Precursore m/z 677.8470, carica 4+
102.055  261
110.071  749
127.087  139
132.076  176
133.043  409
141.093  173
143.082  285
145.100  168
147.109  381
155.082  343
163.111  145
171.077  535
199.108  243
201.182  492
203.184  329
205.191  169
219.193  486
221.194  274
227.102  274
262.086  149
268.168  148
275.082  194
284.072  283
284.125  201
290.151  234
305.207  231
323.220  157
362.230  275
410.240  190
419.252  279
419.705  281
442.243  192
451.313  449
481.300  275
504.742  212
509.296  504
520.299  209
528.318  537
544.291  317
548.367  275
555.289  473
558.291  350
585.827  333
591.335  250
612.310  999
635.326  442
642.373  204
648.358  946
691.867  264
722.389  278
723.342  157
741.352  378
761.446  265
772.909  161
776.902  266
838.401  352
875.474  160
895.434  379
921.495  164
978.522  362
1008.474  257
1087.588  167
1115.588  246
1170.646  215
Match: [iTRAQ8plex]-NTAGINC[Carbamidomethyl]ETC[Carbamidomethyl]IDGFFRPK[iTRAQ8plex] - confident
Modified residues: an iTRAQ 8-plex tag on the N-terminus, carbamidomethylation on C7, carbamidomethylation on C10 and an iTRAQ 8-plex tag on K18
Molecular formula: C103[13C]14H186N32[15N]2O35S2
Measured neutral mass: 2707.359 Da
Fragment ions:
102.055: immonium E
133.043: immonium C(cam)
419.252: b1
451.313: y1
520.299: b2
528.318: y6++
548.367: y2
585.827: y7++
591.335: b3
642.373: y8++
648.358: b4
722.389: y9++
761.446: b5
772.909: y10++
875.474: b6
1170.646: y7

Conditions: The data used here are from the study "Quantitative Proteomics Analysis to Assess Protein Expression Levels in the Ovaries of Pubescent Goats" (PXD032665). Sample: Capra hircus. Experimental condition: strain: Anhui white goat; material: ovary; itraq mix: prepubertal and pubertal ovaries. Protease: trypsin. MS instrument: Q Exactive HF.